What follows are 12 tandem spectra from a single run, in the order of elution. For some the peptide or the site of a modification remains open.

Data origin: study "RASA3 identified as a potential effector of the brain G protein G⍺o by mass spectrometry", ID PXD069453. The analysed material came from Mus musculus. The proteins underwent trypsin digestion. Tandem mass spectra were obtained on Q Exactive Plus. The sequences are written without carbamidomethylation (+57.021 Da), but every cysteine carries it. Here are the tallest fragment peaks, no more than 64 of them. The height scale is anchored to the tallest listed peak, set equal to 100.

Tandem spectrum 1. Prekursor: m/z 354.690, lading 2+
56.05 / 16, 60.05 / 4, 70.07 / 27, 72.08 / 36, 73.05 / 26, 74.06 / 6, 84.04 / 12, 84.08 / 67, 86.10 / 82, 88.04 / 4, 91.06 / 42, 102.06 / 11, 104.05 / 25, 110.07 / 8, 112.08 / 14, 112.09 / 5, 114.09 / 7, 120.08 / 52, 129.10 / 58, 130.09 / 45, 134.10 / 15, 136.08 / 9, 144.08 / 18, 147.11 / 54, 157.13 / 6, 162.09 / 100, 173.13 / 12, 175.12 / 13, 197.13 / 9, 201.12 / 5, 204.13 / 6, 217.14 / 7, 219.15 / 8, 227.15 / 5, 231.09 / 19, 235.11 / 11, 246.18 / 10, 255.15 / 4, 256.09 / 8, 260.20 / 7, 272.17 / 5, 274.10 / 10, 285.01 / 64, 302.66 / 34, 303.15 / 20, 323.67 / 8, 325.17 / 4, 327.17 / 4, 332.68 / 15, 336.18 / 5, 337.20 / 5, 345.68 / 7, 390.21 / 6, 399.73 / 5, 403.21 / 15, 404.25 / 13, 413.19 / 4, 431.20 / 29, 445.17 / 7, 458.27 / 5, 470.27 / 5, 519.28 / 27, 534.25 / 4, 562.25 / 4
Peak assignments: -
Sequences that fit: unidentified

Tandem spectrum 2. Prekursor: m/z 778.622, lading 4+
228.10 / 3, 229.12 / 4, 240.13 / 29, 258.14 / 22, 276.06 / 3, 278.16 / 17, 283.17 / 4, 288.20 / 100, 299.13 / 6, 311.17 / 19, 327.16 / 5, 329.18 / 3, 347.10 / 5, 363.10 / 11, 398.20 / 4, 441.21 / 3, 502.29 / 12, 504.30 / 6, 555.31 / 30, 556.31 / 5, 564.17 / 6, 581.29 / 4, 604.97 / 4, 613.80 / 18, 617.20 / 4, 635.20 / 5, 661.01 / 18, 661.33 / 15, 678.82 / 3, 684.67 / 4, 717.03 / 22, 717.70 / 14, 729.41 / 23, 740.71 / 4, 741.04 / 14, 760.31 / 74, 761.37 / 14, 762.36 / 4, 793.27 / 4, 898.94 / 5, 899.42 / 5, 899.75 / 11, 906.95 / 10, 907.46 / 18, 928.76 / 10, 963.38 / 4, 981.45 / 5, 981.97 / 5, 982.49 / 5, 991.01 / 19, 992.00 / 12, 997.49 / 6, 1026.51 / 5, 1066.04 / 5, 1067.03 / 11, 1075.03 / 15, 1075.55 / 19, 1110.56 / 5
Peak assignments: 555.31 = y4, 278.16 = y4++, 581.29 = y10++, 906.95 = y15++, 604.97 = y15+++, 991.01 = y17++, 661.01 = y17+++, 1026.51 = y18++, 684.67 = y18+++, 1075.03 = y19++, 717.03 = y19+++, 1110.56 = y20++, 740.71 = y20+++, 899.42 = y25+++, 258.14 = b3, 329.18 = b4, 963.38 = b11, 327.16 = y5-NH3++, 982.49 = y17-NH3++, 1066.04 = y19-H2O++, 240.13 = b3-H2O, 311.17 = b4-H2O, 398.20 = b5-H2O, 347.10 = int. CDA, 363.10 = int. SCD, 899.75 = y25+++ isotope
Sequences that fit:
  VASASGGSCDAPAPAPFNHRPGSHLDSHRR - 0.90
Molecular formula: C129H199N47O42S

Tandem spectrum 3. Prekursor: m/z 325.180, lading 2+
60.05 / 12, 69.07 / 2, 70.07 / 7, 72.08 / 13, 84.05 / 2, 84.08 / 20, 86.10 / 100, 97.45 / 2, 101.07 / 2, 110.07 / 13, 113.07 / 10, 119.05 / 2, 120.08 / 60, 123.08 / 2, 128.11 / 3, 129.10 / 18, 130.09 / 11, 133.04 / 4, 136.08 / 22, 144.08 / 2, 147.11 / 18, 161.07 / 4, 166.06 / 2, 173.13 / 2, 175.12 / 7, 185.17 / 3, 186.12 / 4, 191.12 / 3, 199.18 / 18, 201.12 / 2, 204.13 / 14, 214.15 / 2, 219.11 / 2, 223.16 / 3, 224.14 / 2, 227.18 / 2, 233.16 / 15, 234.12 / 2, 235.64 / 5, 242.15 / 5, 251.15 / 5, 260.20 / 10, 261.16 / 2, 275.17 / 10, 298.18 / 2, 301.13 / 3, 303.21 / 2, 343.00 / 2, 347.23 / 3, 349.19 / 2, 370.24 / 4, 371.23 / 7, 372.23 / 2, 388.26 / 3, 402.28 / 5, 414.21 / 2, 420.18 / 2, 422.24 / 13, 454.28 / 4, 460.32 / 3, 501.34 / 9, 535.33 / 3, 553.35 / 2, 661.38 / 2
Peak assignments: -
Sequences that fit: none found

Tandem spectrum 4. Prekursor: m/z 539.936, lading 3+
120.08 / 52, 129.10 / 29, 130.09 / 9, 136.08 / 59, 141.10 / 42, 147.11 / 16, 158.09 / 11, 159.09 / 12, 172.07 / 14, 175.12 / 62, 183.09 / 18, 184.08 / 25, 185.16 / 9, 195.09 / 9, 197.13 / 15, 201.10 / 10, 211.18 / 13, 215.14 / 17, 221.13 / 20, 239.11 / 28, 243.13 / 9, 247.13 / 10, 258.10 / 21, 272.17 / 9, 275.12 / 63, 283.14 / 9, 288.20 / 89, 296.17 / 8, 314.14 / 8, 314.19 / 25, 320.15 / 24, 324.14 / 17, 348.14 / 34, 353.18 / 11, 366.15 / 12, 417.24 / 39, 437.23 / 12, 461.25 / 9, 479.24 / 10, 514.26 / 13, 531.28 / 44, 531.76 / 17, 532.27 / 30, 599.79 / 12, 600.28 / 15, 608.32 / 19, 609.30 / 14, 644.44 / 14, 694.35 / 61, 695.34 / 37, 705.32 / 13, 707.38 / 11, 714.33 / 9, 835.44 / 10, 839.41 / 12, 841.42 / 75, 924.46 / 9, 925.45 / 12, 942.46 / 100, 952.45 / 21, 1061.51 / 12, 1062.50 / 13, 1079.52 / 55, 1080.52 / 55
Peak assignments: -
Sequences that fit: no peptide assigned

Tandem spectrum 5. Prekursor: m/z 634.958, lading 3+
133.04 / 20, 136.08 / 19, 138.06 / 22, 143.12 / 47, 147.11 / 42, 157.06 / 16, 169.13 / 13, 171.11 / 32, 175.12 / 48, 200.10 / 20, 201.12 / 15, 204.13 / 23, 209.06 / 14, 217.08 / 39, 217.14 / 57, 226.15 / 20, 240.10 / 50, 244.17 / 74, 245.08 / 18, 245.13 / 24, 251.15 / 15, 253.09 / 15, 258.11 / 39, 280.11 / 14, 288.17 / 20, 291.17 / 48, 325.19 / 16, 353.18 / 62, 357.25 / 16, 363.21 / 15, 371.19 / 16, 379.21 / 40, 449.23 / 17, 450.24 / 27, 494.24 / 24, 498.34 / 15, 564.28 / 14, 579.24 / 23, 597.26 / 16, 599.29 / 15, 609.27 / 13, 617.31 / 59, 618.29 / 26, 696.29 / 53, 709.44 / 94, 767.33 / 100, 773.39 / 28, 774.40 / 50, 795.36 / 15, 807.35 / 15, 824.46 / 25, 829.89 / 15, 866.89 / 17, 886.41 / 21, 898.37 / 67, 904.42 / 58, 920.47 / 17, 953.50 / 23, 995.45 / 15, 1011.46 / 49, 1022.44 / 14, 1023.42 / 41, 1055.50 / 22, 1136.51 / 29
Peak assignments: 175.12 = y1, 904.42 = y8, 886.41 = y16++, 245.13 = b2, 217.14 = a2
Sequences that fit:
  MLVESSNTHPSPDDAFR - 0.70
  anything else - 0.30

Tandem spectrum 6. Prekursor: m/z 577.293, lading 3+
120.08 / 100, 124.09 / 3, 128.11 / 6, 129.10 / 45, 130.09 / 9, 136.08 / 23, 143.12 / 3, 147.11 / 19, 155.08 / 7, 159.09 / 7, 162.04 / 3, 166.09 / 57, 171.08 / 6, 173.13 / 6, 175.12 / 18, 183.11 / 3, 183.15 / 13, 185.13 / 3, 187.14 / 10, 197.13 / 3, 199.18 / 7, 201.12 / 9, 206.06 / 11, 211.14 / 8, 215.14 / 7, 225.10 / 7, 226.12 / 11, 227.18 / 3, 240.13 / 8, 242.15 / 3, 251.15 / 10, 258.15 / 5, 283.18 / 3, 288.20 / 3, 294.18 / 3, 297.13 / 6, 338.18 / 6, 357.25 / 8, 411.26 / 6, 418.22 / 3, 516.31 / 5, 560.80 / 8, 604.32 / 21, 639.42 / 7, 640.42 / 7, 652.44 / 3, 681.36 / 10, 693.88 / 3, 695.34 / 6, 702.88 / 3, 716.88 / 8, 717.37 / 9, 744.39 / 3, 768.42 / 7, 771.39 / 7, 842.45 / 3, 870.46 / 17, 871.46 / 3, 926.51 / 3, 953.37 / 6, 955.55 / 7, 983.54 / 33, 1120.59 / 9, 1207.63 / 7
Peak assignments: -
Sequences that fit: no confident match

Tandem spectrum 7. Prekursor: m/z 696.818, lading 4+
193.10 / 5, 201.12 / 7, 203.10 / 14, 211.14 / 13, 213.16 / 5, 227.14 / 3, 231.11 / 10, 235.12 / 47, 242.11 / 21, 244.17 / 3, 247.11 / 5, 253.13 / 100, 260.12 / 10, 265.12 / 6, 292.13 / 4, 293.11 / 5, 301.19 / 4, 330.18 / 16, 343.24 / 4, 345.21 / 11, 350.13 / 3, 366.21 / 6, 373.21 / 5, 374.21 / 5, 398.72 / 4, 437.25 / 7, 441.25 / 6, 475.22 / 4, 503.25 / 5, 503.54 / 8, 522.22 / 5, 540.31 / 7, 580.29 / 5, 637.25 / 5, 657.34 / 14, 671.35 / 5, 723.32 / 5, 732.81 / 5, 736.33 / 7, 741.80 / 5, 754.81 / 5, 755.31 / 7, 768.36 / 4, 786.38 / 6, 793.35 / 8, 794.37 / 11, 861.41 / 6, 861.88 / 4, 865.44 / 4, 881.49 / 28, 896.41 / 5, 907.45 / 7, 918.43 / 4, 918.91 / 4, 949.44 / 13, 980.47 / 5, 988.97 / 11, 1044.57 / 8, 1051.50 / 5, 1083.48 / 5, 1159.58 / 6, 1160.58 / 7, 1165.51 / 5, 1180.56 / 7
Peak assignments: -
Sequences that fit: not identified

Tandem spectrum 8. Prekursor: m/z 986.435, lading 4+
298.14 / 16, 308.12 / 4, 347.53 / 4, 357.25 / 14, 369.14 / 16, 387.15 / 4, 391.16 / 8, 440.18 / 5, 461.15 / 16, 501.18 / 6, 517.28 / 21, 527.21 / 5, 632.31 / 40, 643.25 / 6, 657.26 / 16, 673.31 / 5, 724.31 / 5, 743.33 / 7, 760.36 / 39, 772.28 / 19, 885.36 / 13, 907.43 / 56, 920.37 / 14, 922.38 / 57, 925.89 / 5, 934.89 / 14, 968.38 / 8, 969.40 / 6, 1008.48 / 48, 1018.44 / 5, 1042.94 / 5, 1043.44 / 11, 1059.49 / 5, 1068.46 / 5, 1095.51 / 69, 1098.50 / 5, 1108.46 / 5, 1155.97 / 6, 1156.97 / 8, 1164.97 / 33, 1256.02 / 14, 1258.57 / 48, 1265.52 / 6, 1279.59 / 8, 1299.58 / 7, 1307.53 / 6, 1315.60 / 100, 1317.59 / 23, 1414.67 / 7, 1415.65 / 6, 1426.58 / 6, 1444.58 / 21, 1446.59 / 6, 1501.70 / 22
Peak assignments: 357.25 = y3, 517.28 = y4, 632.31 = y5, 760.36 = y6, 907.43 = y7, 1008.48 = y8, 1095.51 = y9, 1258.57 = y10, 1315.60 = y11, 1414.67 = y12, 1501.70 = y13, 387.15 = b3, 673.31 = b6, 1018.44 = b9, 1307.53 = b12, 1444.58 = b13, 885.36 = b16++, 934.89 = b17++, 1042.94 = b19++, 1164.97 = b21++, 743.33 = y6-NH3, 369.14 = b3-H2O, 440.18 = b4-H2O, 527.21 = b5-H2O, 1426.58 = b13-H2O, 925.89 = b17-H2O++, 969.40 = b18-H2O++, 1155.97 = b21-H2O++, 1256.02 = b23-H2O++, 308.12 = int. GYS, 391.16 = int. FQD, 461.15 = int. SEED, 1043.44 = b19++ isotope
Sequences that fit:
  EQEASKESESSDHPPMVSEEDISVGYSTFQDCLPK - 0.99
Molecular formula: C165H252N42O66S2; Protein match: Ankyrin-2 (Ank2, Q8C8R3)

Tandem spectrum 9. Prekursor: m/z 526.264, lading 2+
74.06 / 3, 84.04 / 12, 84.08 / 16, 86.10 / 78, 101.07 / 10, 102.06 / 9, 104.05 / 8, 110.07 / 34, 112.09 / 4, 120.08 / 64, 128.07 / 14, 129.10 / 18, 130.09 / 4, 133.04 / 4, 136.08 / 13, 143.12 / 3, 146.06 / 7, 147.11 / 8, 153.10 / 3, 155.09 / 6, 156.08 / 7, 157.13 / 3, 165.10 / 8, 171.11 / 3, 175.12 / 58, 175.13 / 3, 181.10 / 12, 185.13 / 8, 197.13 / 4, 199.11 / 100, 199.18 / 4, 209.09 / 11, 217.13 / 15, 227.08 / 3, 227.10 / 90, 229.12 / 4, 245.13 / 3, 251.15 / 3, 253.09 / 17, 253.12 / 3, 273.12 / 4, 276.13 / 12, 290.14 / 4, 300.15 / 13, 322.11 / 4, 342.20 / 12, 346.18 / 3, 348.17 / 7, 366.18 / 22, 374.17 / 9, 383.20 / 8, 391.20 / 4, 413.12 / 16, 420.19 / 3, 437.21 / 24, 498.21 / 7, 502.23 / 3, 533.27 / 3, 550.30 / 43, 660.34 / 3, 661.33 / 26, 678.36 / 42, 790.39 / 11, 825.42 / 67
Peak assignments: -
Sequences that fit: no peptide assigned

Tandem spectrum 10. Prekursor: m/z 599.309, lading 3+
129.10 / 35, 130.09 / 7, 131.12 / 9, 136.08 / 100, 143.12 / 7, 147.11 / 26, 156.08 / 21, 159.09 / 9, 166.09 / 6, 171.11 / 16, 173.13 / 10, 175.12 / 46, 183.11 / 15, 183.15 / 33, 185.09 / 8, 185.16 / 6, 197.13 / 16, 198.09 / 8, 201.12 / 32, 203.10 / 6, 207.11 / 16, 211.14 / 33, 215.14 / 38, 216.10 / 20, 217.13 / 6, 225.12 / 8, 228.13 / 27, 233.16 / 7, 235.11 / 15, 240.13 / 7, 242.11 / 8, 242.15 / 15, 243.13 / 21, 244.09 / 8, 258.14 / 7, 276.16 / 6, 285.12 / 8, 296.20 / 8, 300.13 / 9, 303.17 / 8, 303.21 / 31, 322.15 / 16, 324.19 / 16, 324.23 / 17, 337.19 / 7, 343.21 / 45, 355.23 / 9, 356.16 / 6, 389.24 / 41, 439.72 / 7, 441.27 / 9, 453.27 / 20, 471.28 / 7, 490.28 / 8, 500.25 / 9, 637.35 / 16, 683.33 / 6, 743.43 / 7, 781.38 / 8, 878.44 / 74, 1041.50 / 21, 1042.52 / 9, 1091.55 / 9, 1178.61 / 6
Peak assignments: 175.12 = y1, 303.21 = y2, 781.38 = y6, 878.44 = y7, 439.72 = y7++, 1041.50 = y8, 243.13 = b2, 441.27 = b4, 225.12 = b2-H2O, 324.19 = b3-H2O, 215.14 = a2, 136.08 = immonium Y, 159.09 = immonium W
Sequences that fit:
  ELVVQWYPFSEDKR - 0.85
  anything else - 0.15
Molecular formula: C84H122N20O24; Protein match: Sacsin (Sacs, Q9JLC8)

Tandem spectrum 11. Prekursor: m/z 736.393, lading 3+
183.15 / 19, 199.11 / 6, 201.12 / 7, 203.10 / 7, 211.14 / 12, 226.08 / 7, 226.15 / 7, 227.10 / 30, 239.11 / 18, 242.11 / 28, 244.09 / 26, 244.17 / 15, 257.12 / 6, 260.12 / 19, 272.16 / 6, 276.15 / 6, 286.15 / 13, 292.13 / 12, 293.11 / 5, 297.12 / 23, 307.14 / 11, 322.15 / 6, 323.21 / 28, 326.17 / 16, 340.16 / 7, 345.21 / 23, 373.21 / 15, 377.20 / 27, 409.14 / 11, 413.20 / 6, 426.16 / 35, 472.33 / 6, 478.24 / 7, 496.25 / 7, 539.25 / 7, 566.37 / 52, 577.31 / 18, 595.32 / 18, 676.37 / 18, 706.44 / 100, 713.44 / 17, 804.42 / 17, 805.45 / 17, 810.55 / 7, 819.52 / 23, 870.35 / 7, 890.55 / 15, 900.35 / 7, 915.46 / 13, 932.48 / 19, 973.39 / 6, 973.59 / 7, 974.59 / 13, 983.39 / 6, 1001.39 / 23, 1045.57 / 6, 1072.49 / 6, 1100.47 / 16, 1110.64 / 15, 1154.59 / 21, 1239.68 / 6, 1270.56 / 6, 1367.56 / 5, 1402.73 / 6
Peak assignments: -
Sequences that fit: unidentified

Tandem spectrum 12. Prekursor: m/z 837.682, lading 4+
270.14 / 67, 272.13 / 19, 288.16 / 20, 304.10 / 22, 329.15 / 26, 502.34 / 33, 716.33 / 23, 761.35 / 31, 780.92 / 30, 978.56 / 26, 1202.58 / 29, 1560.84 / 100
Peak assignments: 502.34 = y4, 978.56 = y8, 1560.84 = y13, 780.92 = y13++, 288.16 = b3, 761.35 = b7, 1202.58 = b12, 270.14 = b3-H2O, 272.13 = int. VGD, 304.10 = int. GDM, 329.15 = int. GVGD
Sequences that fit:
  SSLLDNMIGVGDMVLLEPLNEETFIDNLKK - 0.60
  anything else - 0.40